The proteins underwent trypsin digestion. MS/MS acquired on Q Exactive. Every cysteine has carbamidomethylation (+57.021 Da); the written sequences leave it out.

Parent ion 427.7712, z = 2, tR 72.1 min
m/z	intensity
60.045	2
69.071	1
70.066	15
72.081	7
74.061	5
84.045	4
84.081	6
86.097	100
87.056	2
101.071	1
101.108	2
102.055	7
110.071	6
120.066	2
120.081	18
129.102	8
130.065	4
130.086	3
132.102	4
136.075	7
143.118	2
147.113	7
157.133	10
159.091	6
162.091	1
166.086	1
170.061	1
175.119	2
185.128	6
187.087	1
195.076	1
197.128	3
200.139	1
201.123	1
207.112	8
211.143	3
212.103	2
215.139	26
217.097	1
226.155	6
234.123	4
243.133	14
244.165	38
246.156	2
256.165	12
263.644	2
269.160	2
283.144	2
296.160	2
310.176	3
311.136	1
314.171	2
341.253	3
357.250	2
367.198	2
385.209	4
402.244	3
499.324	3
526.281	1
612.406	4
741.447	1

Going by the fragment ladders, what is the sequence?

The precursor appears at m/z 427.7712 with charge 2+; its neutral mass is 853.528 Da.

y ladder, read from the C-terminal end, beginning with water plus a proton (19.018):
y1 147.113: +128.095 = K
y2 244.165: +97.052 = P
y3 357.250: +113.085 = L/I
y5 499.324: +142.074 = perhaps A + A
y6 612.406: +113.082 = L/I
y7 741.447: +129.041 = E
Final y -> MH+: 113.09 = L/I

Together the steps give LEL<142.074>LPK, with each open stretch written as its mass. Any L could be I.

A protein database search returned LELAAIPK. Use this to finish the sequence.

142.074 Da is AA, whose residues add up to 142.074.
The whole peptide comes to 853.527 Da, against 853.528 measured.

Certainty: 0.99
Fragment ions: 70.066 P immonium | 84.045 E-H2O immonium | 84.081 K-NH3 immonium | 86.097 L/I immonium | 101.108 K immonium | 102.055 E immonium | 129.102 y1-H2O | 130.086 y1-NH3 | 147.113 y1 | 157.133 int LA-CO | 185.128 int LA | 211.143 int IP | 215.139 a2 | 226.155 y2-H2O | 243.133 b2 | 244.165 y2 | 256.165 int LAA | 296.160 int ELA-H2O | 314.171 int ELA | 357.250 y3 | 385.209 int ELAA | 499.324 y5 | 612.406 y6 | 741.447 y7